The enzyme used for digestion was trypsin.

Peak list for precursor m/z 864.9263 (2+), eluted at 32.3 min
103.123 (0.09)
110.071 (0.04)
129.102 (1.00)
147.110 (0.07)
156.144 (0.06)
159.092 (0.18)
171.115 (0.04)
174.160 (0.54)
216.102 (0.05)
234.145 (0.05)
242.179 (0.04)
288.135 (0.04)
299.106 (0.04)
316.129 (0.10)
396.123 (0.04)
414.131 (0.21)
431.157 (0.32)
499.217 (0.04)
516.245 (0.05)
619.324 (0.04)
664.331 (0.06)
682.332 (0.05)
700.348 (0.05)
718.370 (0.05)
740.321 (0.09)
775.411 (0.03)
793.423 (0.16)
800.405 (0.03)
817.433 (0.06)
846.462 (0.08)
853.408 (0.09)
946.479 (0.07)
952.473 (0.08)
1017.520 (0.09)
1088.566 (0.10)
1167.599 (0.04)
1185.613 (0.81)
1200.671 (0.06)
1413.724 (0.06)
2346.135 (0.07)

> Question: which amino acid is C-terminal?
K, that is, lysine.

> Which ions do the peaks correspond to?
234.145 → y2 +SK
946.479 → y8
1017.520 → y9 +A
1088.566 → y10 +A
1185.613 → y11 +P
1413.724 → y13 +DL
316.129 → b2 +WE
431.157 → b3 +D
129.102 → y1-18
1167.599 → y11-18
288.135 → a2
159.092 → W immonium

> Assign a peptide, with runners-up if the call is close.
WEDLPAAEQQDIVSK
Estimated confidence: 99%

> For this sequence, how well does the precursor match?
Theoretical m/z = 864.9256, thus error = +0.8 ppm.

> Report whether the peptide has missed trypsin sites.
Zero.